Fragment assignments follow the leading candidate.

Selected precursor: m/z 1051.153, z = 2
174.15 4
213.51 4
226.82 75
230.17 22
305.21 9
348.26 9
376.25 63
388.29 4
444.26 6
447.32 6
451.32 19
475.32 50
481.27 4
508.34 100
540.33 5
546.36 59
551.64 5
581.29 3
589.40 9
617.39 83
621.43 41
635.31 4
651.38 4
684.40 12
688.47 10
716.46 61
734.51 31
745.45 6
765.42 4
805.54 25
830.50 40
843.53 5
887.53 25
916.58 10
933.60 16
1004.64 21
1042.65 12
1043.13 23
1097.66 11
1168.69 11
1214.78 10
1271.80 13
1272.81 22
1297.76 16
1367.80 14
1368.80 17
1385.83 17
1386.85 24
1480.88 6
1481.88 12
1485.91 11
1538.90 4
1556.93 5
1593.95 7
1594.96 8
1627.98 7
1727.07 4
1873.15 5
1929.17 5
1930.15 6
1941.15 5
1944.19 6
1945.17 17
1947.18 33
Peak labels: [(451.32, "y1+"), (508.34, "y2+"), (621.43, "y3+"), (734.51, "y4+"), (805.54, "y5+"), (933.60, "y6+"), (1004.64, "y7+"), (1214.78, "y9+"), (1271.80, "y10+"), (1385.83, "y11+"), (376.25, "b1+"), (475.32, "b2+"), (546.36, "b3+"), (617.39, "b4+"), (716.46, "b5+"), (830.50, "b6+"), (887.53, "b7+"), (1097.66, "b9+"), (1168.69, "b10+"), (1367.80, "b12+"), (1480.88, "b13+"), (1593.95, "b14+"), (916.58, "y6-NH3+"), (1368.80, "y11-NH3+"), (348.26, "a1+"), (447.32, "a2+"), (589.40, "a4+"), (688.47, "a5+"), (1042.65, "prec-NH3++"), (481.27, "internal-PIAQA"), (305.21, "whole tag"), (1386.85, "y11+ iso1"), (1594.96, "b14+ iso1")]
Rank 1: [TMTpro]-AVAAVNGPIAQALIGK[TMTpro]
Match probability: 0.50
Alternative assignments: [TMTpro]-AVAAVNGPIAQAILGK[TMTpro] 0.50

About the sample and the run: The protease here was trypsin. Acquired on Orbitrap Fusion Lumos.